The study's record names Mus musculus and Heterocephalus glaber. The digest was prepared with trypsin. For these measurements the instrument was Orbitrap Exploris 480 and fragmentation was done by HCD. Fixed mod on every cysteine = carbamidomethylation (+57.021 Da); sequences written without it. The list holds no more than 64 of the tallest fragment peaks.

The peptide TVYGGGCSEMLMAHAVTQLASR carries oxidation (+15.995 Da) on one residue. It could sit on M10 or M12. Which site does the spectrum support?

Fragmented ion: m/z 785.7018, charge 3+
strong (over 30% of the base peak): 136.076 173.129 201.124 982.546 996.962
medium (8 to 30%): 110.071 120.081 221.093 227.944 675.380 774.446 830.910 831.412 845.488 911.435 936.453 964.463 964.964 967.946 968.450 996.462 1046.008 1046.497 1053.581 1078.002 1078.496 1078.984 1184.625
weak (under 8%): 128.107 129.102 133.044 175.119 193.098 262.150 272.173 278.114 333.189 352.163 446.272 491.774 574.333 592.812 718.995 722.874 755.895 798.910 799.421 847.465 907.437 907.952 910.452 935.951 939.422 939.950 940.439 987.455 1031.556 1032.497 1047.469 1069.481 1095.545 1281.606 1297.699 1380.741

The modification resides on M10; written in full, TVYGGGCSEM(ox)LMAHAVTQLASR. y11(2+) at 592.812, y11 at 1184.625 and y12 at 1297.699 can be matched with the modification on M10, but not with it on M12.

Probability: 99%
Peaks accounted for: 110.071 -> immonium H | 133.044 -> immonium C(cam) | 136.076 -> immonium Y | 173.129 -> a2 | 175.119 -> y1 | 193.098 -> internal YG-CO | 201.124 -> b2 | 221.093 -> internal YG | 262.150 -> y2 | 278.114 -> internal YGG | 333.189 -> y3 | 446.272 -> y4 | 491.774 -> y9(2+) | 574.333 -> y5 | 592.812 -> y11(2+) | 675.380 -> y6 | 718.995 -> y20(3+) | 722.874 -> y13(2+) | 774.446 -> y7 | 798.910 -> y15-CH4SO(2+) | 830.910 -> y15(2+) | 831.412 -> y15(2+) M+1 | 845.488 -> y8 | 907.437 -> y17-CH4SO(2+) | 935.951 -> y18-CH4SO(2+) | 936.453 -> y18-CH4SO(2+) M+1 | 939.422 -> y17(2+) | 964.463 -> y19-CH4SO(2+) | 964.964 -> y19-CH4SO(2+) M+1 | 967.946 -> y18(2+) | 968.450 -> y18(2+) M+1 | 982.546 -> y9 | 987.455 -> y19-H2O(2+) | 996.462 -> y19(2+) | 996.962 -> y19(2+) M+1 | 1047.469 -> b20(2+) | 1053.581 -> y10 | 1069.481 -> y20-NH3(2+) | 1078.002 -> y20(2+) | 1184.625 -> y11 | 1297.699 -> y12 | 1380.741 -> y13-CH4SO